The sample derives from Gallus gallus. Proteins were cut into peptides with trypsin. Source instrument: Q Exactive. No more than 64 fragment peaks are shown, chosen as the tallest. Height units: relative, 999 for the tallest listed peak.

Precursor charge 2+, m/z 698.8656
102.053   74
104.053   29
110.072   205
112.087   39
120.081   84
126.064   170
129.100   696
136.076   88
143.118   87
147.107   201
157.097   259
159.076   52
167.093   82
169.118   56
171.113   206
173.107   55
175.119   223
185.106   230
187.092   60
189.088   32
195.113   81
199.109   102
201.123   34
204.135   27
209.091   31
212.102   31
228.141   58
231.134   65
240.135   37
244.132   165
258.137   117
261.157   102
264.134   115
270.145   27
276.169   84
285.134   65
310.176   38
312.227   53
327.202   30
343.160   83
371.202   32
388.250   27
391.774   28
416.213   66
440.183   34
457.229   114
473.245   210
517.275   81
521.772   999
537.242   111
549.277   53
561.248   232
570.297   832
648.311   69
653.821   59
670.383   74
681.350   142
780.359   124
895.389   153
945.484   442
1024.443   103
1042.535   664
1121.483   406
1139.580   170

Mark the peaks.
104.053 (imm M), 143.118 (a2), 159.076 (int(AS)), 171.113 (b2), 195.113 (int(PP)), 199.109 (int(PT)), 201.123 (int(TV)), 240.135 (b3-H2O), 244.132 (y2-NH3), 261.157 (y2), 371.202 (y3-H2O), 473.245 (y8(2+)), 517.275 (y4), 521.772 (y9(2+)), 570.297 (y10(2+)), 648.311 (y5), 945.484 (y8), 1042.535 (y9), 1139.580 (y10)

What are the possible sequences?
VASPPPTVMQQNK
Chance of being right: 99%

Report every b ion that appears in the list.
b2.

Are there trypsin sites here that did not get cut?
Missed sites: 0.

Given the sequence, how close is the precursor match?
The theoretical value, m/z 698.8663, yields a relative error of -1.0 ppm.